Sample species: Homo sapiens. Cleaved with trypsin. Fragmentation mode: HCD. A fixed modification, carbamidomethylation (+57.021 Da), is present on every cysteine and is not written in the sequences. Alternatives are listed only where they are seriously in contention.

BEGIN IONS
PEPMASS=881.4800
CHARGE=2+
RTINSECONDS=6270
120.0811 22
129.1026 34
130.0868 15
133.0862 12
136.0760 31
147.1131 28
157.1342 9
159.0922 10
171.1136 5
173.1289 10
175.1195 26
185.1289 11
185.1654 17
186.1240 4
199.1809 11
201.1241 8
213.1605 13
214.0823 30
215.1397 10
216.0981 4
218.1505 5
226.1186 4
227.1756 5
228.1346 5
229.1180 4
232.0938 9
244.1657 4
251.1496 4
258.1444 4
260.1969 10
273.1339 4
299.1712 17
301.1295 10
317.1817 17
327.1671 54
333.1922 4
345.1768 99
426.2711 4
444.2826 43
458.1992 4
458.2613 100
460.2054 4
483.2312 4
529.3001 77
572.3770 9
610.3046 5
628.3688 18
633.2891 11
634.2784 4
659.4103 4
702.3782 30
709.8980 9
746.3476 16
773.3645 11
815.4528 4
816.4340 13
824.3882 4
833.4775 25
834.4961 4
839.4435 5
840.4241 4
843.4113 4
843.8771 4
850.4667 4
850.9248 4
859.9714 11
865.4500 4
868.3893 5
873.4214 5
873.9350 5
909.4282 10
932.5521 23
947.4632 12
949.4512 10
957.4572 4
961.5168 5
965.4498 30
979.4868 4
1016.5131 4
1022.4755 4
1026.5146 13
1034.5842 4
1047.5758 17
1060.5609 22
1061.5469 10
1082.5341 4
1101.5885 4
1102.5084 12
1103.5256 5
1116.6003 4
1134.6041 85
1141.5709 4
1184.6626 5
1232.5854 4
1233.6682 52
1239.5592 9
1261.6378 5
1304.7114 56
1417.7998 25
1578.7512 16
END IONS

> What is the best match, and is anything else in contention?
[Carbamyl]-TSILAVSDVSSSKPSIK (almost certain)

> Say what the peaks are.
129.1026: y1-H2O, 130.0868: y1-NH3, 147.1131: y1, 157.1342: internal LA-CO, 171.1136: internal AV, 173.1289: internal SI-CO, 185.1289: internal LA, 199.1809: internal IL-CO, 201.1241: internal SI, 214.0823: b2-H2O, 227.1756: internal IL, 232.0938: b2, 258.1444: internal AVS, 260.1969: y2, 317.1817: a3, 327.1671: b3-H2O, 345.1768: b3, 426.2711: y4-H2O, 444.2826: y4, 458.2613: b4, 529.3001: b5, 572.3770: y5, 628.3688: b6, 659.4103: y6, 815.4528: y8-H2O, 833.4775: y8, 932.5521: y9, 1047.5758: y10, 1116.6003: y11-H2O, 1134.6041: y11, 1233.6682: y12, 1304.7114: y13, 1417.7998: y14

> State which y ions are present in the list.
y1, y2, y4, y5, y6, y8, y9, y10, y11, y12, y13 and y14.